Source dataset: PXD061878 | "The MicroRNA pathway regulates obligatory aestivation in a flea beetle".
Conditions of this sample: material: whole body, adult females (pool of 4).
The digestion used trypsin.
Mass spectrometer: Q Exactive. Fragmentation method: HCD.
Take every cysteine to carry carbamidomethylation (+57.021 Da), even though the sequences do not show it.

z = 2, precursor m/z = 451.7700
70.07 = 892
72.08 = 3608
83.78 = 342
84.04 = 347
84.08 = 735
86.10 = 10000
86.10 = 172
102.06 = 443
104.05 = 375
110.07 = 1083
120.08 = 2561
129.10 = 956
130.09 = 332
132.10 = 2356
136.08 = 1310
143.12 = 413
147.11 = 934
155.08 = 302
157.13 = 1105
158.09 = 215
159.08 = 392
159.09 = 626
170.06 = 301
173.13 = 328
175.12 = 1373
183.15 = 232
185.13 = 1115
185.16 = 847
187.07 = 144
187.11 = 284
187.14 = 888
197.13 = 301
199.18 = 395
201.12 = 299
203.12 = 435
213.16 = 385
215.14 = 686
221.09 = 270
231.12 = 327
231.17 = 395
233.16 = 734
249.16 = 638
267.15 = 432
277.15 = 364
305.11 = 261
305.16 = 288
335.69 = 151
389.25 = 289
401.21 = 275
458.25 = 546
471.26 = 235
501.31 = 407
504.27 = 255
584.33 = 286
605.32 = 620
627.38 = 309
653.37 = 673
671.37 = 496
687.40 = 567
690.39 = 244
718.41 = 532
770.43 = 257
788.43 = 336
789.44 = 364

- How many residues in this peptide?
  Length: 8 residues.

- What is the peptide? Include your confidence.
  1. IALTDLTR - firm

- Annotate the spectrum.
  86.10,imm. L/I
175.12,y1+
185.13,b2+
157.13,a2+
605.32,y5+
718.41,y6+
789.44,y7+
389.25,y3+
504.27,y4+
158.09,y1-NH3+